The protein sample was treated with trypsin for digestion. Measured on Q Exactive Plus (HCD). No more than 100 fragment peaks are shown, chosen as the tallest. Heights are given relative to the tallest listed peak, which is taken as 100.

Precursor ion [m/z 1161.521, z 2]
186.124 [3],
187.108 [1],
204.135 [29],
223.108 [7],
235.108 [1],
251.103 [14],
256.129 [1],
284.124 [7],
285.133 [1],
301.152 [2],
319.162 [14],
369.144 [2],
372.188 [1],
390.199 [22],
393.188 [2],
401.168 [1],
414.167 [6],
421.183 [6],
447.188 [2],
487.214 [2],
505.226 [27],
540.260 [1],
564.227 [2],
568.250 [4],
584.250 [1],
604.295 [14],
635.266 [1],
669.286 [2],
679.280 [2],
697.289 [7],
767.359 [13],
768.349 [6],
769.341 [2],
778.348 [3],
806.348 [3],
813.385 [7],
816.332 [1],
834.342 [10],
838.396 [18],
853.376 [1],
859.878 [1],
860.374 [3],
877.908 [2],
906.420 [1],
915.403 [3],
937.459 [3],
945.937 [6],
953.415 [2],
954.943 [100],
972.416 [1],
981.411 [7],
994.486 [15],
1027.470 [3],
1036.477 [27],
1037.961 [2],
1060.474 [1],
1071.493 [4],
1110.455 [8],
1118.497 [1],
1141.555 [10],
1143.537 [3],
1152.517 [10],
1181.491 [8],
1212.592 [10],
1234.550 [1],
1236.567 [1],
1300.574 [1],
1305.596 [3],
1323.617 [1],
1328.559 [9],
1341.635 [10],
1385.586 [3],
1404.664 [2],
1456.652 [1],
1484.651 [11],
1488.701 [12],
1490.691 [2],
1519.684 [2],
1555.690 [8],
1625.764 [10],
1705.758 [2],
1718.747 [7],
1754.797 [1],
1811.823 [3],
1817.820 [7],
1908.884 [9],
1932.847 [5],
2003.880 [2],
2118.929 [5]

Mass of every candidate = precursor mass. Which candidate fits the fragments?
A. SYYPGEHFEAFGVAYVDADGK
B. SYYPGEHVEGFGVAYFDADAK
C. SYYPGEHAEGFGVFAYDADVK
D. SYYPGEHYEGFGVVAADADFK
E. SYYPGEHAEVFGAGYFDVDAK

A fits best. Count of matched b and y ions: 40 for A, 15 for B, 16 for C, 15 for D and 16 for E.

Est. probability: 0.99
Peaks accounted for:
186.12  y2-H2O+
187.11  y2-NH3+
204.14  y2+
223.11  a2+
235.11  internal-AY
251.10  b2+
284.12  internal-PGE
285.13  internal-HF
301.15  y3-H2O+
319.16  y3+
372.19  y4-H2O+
390.20  y4+
401.17  internal-VDAD
414.17  b3+
421.18  internal-PGEH
447.19  internal-YPGE
487.21  y5-H2O+
505.23  y5+
568.25  internal-PGEHF
604.30  y6+
669.29  a6+
679.28  b6-H2O+
697.29  b6+
767.36  y7+
769.34  b14-H2O++
778.35  b14++
806.35  a7+
813.39  y15++
816.33  b7-H2O+
834.34  b7+
838.40  y8+
859.88  b15++
877.91  y16++
906.42  y17++
937.46  y9+
945.94  y18-H2O++
953.42  a8+
954.94  y18++
981.41  b8+
994.49  y10+
1027.47  y19-H2O++
1036.48  y19++
1110.46  b9+
1141.56  y11+
1152.52  p-H2O++
1181.49  b10+
1212.59  y12+
1300.57  a11+
1323.62  y13-H2O+
1328.56  b11+
1341.64  y13+
1385.59  b12+
1456.65  a13+
1484.65  b13+
1488.70  y14+
1555.69  b14+
1625.76  y15+
1718.75  b15+
1754.80  y16+
1811.82  y17+
1817.82  b16+
1908.88  y18+
1932.85  b17+
2003.88  b18+
2118.93  b19+